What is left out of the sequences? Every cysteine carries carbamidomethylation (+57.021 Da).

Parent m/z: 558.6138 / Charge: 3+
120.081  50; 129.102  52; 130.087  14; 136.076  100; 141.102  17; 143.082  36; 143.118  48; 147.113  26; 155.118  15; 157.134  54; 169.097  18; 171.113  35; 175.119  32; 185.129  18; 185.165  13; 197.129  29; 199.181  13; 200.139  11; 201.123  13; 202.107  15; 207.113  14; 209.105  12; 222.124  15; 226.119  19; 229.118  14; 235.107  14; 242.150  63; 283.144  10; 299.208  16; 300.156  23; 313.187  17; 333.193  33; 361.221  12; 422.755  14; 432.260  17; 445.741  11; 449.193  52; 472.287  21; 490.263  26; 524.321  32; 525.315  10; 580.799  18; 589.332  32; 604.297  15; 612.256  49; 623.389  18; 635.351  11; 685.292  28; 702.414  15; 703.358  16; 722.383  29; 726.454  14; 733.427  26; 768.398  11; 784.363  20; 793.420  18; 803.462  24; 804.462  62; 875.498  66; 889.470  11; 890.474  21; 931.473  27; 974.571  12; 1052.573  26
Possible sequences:
  AHFEAEVPASYTVPR (prob. 0.99)
PTMs: none
Formula: C76H112N20O23
Calculated mass: 1672.8209 Da
Precursor mass error: -0.8 ppm
Bond coverage: 8 of 14
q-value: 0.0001
Source protein: Arf-GAP domain-containing protein (Esi_0000_0630, D8LBT0)
Residues: 85-99
Organism: Ectocarpus siliculosus
Precursor neutral mass: 1672.820 Da
Labelled peaks:
120.081  50 = imm(F); 129.102  52 = ?; 130.087  14 = ?; 136.076  100 = imm(Y); 141.102  17 = ?; 143.082  36 = ?; 143.118  48 = ?; 147.113  26 = ?; 155.118  15 = ?; 157.134  54 = ?; 169.097  18 = ?; 171.113  35 = ?; 175.119  32 = y1; 185.129  18 = ?; 185.165  13 = ?; 197.129  29 = ?; 199.181  13 = ?; 200.139  11 = ?; 201.123  13 = ?; 202.107  15 = ?; 207.113  14 = ?; 209.105  12 = b2; 222.124  15 = ?; 226.119  19 = ?; 229.118  14 = ?; 235.107  14 = ?; 242.150  63 = ?; 283.144  10 = ?; 299.208  16 = ?; 300.156  23 = internal-AEV; 313.187  17 = ?; 333.193  33 = ?; 361.221  12 = ?; 422.755  14 = ?; 432.260  17 = ?; 445.741  11 = y8²⁺; 449.193  52 = ?; 472.287  21 = y4; 490.263  26 = ?; 524.321  32 = ?; 525.315  10 = ?; 580.799  18 = ?; 589.332  32 = ?; 604.297  15 = ?; 612.256  49 = ?; 623.389  18 = ?; 635.351  11 = y5; 685.292  28 = b6; 702.414  15 = ?; 703.358  16 = ?; 722.383  29 = y6; 726.454  14 = ?; 733.427  26 = ?; 768.398  11 = ?; 784.363  20 = b7; 793.420  18 = y7; 803.462  24 = ?; 804.462  62 = ?; 875.498  66 = ?; 889.470  11 = ?; 890.474  21 = y8; 931.473  27 = ?; 974.571  12 = ?; 1052.573  26 = ?

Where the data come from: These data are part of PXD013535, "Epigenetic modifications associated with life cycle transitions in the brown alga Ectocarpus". Species sampled: Ectocarpus siliculosus. Recorded for this sample: strain: Ec32; material: histones from isolated nuclei; extract: acid-extracted histones, SDS-PAGE gel band, protease digest. The protease here was trypsin. MS instrument: Q Exactive HF-X | fragmentation: HCD.